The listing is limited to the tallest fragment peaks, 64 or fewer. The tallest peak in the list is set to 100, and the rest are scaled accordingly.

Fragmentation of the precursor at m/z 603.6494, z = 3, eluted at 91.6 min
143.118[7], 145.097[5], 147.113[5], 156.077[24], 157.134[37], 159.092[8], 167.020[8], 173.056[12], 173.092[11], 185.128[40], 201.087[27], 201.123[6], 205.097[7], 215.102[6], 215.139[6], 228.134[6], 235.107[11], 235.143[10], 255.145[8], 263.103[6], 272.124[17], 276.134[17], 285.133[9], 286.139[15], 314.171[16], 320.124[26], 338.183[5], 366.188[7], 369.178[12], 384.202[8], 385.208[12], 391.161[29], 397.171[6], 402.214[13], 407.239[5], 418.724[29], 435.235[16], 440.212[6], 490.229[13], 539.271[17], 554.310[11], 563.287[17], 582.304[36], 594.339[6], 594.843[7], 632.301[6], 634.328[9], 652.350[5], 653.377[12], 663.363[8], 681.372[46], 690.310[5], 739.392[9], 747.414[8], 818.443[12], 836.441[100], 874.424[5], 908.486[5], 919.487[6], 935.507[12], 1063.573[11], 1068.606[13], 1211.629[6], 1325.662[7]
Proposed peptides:
1) LAEAVDFGAVPSLHFVH (very high, 99%)
Mods: none; Precursor mass error: +0.4 ppm; Source protein: G-rich sequence factor 1 (Grsf1, A0A8I6G4I5); Neutral mass: 1807.926 Da; Order not shown by the fragments: L1-A2, D6-F7, G8-A9
Fragment assignments:
| m/z | ion |
|---|---|
| 836.44 | y7 |
| 681.37 | internal PSLHFV |
| 185.13 | b2 |
| 157.13 | a2 |
| 582.30 | internal PSLHF |
| 418.72 | y7++ |
| 391.16 | internal DFGA |
| 201.09 | internal AE |
| 320.12 | internal DFG |
| 156.08 | y1 |
| 276.13 | internal FGA |
| 272.12 | internal AEA |
| 539.27 | y4 |
| 435.24 | internal PSLH |
| 314.17 | b3 |
| 286.14 | internal AVD |
| 402.21 | y3 |
| 385.21 | b4 |
| 935.51 | y8 |
| 1063.57 | y10 |
| 173.09 | internal AE-CO |
| 235.11 | internal DF-CO |
| 285.13 | internal HF |
| 739.39 | y6 |
| 384.20 | y3-H2O |
| 255.15 | y2 |
| 205.10 | internal FG |
| 1325.66 | y12 |
| 228.13 | internal GAV |
| 215.10 | internal VD |
| 201.12 | internal SL |
| 263.10 | internal DF |
| 338.18 | internal SLH |
| 652.35 | y5 |
| 874.42 | b9 |

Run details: The sample was obtained from Rattus norvegicus. The study asks how the activated GLP-1 receptor in pancreatic beta cells links to mitochondrial remodelling. Anti-FLAG co-immunoprecipitates from rat INS-1 832/3 cells stably expressing SNAP/FLAG-tagged human GLP-1R were analysed by label-free LC-MS/MS to define receptor interactors under vehicle versus brief agonist stimulation. Experimental condition: material: beta cell line (insulinoma cells); extract: anti-FLAG co-immunoprecipitate, on-bead tryptic digest. enzyme=trypsin. Acquisition details: instrument Q Exactive, fragmentation HCD.